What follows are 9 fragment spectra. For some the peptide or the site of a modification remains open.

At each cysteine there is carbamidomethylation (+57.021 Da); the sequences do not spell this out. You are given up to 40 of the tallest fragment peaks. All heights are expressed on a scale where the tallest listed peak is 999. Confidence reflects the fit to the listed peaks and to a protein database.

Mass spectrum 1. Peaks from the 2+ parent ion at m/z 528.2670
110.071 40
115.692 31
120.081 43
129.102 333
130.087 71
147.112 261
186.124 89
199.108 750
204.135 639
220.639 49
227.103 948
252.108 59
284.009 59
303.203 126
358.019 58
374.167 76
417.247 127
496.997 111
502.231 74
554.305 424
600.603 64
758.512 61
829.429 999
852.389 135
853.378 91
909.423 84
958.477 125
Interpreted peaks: y1 = 147.112, y2 = 204.135, y3 = 303.203, y4 = 417.247, y5 = 554.305, y7 = 829.429, y8 = 958.477, b2 = 227.103, b3 = 374.167, b4 = 502.231, b8 = 909.423, y1-H2O = 129.102, y1-NH3 = 130.087, y2-H2O = 186.124, a2 = 199.108, int. HN = 252.108, H immonium = 110.071, F immonium = 120.081
Putative IDs: {"PEFQHNVGK": "99%"}

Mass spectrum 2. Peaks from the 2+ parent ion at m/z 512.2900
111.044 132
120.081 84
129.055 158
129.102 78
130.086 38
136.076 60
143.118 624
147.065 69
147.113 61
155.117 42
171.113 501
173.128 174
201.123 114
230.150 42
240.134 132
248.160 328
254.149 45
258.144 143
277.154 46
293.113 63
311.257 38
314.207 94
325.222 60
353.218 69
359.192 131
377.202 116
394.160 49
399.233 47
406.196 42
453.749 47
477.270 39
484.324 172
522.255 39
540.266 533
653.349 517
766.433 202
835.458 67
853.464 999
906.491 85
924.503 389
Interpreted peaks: y1 = 147.113, y2 = 248.160, y3 = 377.202, y4 = 540.266, y5 = 653.349, y6 = 766.433, y7 = 853.464, y8 = 924.503, b2 = 171.113, b3 = 258.144, y1-H2O = 129.102, y1-NH3 = 130.086, y3-H2O = 359.192, y4-H2O = 522.255, y7-H2O = 835.458, y8-H2O = 906.491, y8-H2O 2+ = 453.749, b3-H2O = 240.134, b4-H2O = 353.218, a2 = 143.118, a3 = 230.150, int. SL-CO = 173.128, int. SL = 201.123, int. IY = 277.154, int. YE = 293.113, int. SLI = 314.207, int. YET = 394.160, int. IYE = 406.196, int. SLIY = 477.270, Y immonium = 136.076
Putative IDs: {"VASLIYETK": "99%"}

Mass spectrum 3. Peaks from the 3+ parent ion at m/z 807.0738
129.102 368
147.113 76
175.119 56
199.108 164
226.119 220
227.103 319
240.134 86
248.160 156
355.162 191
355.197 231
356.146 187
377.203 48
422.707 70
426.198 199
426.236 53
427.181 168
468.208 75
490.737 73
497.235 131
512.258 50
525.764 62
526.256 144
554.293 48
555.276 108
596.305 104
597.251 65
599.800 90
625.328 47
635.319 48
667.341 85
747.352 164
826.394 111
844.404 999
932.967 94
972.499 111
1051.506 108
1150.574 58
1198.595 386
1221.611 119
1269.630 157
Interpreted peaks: y1 = 147.113, y2 = 248.160, y3 = 377.203, y7 = 747.352, y8 = 844.404, y8 2+ = 422.707, y9 = 972.499, y11 = 1198.595, y11 2+ = 599.800, y12 = 1269.630, y12 2+ = 635.319, y18 2+ = 932.967, b2 = 227.103, b3 = 356.146, b4 = 427.181, b5 = 555.276, b9 2+ = 490.737, b10 = 1051.506, b10 2+ = 526.256, b11 = 1150.574, b12 = 1221.611, y1-H2O = 129.102, y8-H2O = 826.394, a2 = 199.108, int. PQ = 226.119, int. PQE = 355.162, int. PEK = 355.197, int. PQEA = 426.198, int. EAKP = 426.236, int. PPASD = 468.208, int. PQEAA = 497.235, int. PQEAAV = 596.305, int. PPASDE = 597.251
Putative IDs: {"PQ[Deamidated]EAKPQEAAVAPEKPPASDETK": "90%", "PQEAKPQ[Deamidated]EAAVAPEKPPASDETK": "5%"}

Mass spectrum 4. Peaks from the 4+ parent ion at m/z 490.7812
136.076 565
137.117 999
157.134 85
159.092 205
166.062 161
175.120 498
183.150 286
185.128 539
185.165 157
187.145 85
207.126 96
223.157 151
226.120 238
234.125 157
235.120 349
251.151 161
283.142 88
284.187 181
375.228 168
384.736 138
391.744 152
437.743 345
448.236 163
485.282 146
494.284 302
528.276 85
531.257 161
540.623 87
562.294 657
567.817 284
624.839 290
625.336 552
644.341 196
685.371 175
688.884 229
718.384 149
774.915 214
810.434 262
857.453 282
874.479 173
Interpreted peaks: y1 = 175.120, y7 = 874.479, y7 2+ = 437.743, y8 2+ = 494.284, y9 2+ = 567.817, y10 2+ = 624.839, y11 2+ = 688.884, y13 2+ = 774.915, y14 2+ = 810.434, y14 3+ = 540.623, y5-NH3 = 685.371, y7-NH3 = 857.453, y8-H2O 2+ = 485.282, int. EELR = 528.276
Putative IDs: {"KVLAGDKNFITAEELRR": "99%"}

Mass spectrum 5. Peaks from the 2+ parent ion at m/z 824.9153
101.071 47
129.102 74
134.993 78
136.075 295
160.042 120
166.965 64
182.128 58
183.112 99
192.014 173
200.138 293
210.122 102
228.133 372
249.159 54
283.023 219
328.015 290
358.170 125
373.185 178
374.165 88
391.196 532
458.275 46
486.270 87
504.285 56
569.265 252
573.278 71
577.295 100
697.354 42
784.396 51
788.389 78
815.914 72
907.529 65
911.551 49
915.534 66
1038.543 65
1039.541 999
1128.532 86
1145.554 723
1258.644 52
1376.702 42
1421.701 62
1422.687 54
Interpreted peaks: y3 = 358.170, y5 = 569.265, y6 = 697.354, y7 = 784.396, y10 = 1145.554, y10 2+ = 573.278, y11 = 1258.644, y12 = 1421.701, b2 = 228.133, b3 = 391.196, b4 = 504.285, y10-NH3 = 1128.532, b2-H2O = 210.122, b3-H2O = 373.185, b3-NH3 = 374.165, b4-H2O = 486.270, a1 = 101.071, a2 = 200.138, precursor-H2O 2+ = 815.914, int. PTYSK = 577.295, Y immonium = 136.075
Putative IDs: {"QVYIPTYSKPNPNQ": "99%"}

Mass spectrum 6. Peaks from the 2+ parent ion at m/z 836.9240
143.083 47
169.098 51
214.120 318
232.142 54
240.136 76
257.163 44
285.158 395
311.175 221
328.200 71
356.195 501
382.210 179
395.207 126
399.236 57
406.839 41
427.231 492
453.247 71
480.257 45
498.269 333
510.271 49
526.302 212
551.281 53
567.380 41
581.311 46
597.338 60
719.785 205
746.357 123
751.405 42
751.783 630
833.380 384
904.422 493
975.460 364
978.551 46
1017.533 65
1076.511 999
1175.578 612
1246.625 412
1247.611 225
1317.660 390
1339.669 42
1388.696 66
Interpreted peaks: y2 = 232.142, y3 = 395.207, y6 = 746.357, y7 = 833.380, y8 = 904.422, y9 = 975.460, y10 = 1076.511, y11 = 1175.578, y12 = 1246.625, y13 = 1317.660, y14 = 1388.696, b2 = 143.083, b3 = 214.120, b4 = 285.158, b5 = 356.195, b6 = 427.231, b7 = 498.269, b8 = 597.338, b7-H2O = 480.257, b10-H2O = 751.405, a4 = 257.163, a5 = 328.200, a6 = 399.236
Putative IDs: {"AAAAAAAVTAASTSYYGR": "99%"}

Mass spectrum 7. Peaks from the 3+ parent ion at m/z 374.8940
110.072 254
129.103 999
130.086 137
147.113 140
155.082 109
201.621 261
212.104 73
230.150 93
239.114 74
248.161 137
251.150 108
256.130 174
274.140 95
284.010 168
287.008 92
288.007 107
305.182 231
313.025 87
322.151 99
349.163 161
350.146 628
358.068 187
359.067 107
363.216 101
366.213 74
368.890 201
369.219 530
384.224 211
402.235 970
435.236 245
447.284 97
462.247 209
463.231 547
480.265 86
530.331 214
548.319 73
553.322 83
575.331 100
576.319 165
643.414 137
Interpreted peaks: y1 = 147.113, y2 = 248.161, y3 = 305.182, y4 = 402.235, y4 2+ = 201.621, y5 = 530.331, y6 = 643.414, y8 2+ = 447.284, y1-H2O = 129.103, y1-NH3 = 130.086, y2-H2O = 230.150, y4-H2O = 384.224, b2-H2O = 212.104, b3-H2O = 349.163, b3-NH3 = 350.146, b4-H2O = 462.247, b4-NH3 = 463.231, b5-H2O = 575.331, b5-NH3 = 576.319, precursor-H2O 3+ = 368.890, precursor-NH3 3+ = 369.219, int. PG = 155.082, int. TH = 239.114, int. HL = 251.150, int. PGT = 256.130, H immonium = 110.072
Putative IDs: {"QTHLIKPGTK": "99%"}

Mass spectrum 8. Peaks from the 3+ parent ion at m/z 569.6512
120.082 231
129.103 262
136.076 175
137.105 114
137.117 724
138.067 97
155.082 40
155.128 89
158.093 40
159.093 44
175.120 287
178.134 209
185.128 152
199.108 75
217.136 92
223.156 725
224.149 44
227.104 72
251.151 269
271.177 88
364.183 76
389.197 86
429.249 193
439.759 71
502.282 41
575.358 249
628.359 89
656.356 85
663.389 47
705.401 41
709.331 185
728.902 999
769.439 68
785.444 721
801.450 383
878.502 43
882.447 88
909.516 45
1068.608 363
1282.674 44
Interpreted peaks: y1 = 175.120, y5 = 575.358, y7 = 801.450, y10 = 1068.608, y12 2+ = 663.389, y13 2+ = 728.902, y14 2+ = 785.444, b2 = 251.151, b9 2+ = 502.282, y1-NH3 = 158.093, y2-NH3 = 271.177, b3-H2O = 364.183, a2 = 223.156, int. PG = 155.082, int. PE-CO = 199.108, int. PE = 227.104, int. MTR = 389.197
Putative IDs: {"HIMTRPGIPESSLLR": "99%"}

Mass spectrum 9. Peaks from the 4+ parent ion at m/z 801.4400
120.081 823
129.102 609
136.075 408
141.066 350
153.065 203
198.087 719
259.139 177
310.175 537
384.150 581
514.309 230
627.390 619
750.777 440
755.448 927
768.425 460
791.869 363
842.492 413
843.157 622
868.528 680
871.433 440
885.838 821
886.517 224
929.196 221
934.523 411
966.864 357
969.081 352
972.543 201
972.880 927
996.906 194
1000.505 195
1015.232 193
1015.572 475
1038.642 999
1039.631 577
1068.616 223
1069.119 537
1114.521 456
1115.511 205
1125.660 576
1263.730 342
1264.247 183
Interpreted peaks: y4 = 514.309, y5 = 627.390, y6 = 755.448, y7 = 868.528, y9 = 1038.642, y17 2+ = 969.081, y19 2+ = 1069.119, y20 2+ = 1125.660, y20 3+ = 750.777, y22 2+ = 1263.730, y23 3+ = 885.838, y25 3+ = 972.880, y27 3+ = 1015.572, y1-H2O = 129.102, b2-H2O = 141.066, b3-H2O = 198.087, b5-NH3 = 384.150, F immonium = 120.081, Y immonium = 136.075
Putative IDs: {"ASGANFEYIIAEKRGKN[Deamidated]NTVGLIQLNRPK": "45%", "ASGANFEYIIAEKRGKNN[Deamidated]TVGLIQLNRPK": "40%"}

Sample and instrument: The biological material was derived from Homo sapiens. Fragmentation method: HCD.